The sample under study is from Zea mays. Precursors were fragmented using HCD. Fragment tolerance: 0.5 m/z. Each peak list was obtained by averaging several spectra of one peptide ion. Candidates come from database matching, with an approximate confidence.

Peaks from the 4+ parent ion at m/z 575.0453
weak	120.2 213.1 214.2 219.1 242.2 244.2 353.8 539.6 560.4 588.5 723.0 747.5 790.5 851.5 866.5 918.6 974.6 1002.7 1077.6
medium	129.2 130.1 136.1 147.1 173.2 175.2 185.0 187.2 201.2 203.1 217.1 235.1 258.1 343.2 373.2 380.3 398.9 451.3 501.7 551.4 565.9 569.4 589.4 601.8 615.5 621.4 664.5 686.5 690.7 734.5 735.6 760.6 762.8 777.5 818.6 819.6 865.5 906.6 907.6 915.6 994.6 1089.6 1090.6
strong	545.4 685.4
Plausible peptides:
#1 IQLHELMETLSSTEPHYIR (secure, 99%)
Intensity explained: 43%
Backbone bonds with an ion: 13 of 18
Stretches of unproven order: I1-Q2, L3-E5, T13-E14, Y17-I18
Fragment annotation:
- immonium Y, 136.1
- y(1), 175.2
- a(2), 214.2
- b(2), 242.2
- y(5)(2+), 343.2
- y(3), 451.3
- y(9)(2+), 545.4
- y(4), 588.5
- y(10)(2+), 601.8
- b(5), 621.4
- y(5), 685.4
- y(5) isotope, 686.5
- b(6), 734.5
- b(6) isotope, 735.6
- b(7), 865.5
- b(7) isotope, 866.5
- y(7), 915.6
- b(8), 994.6
- y(8), 1002.7
- b(9)-H2O, 1077.6
- y(9), 1089.6
- y(9) isotope, 1090.6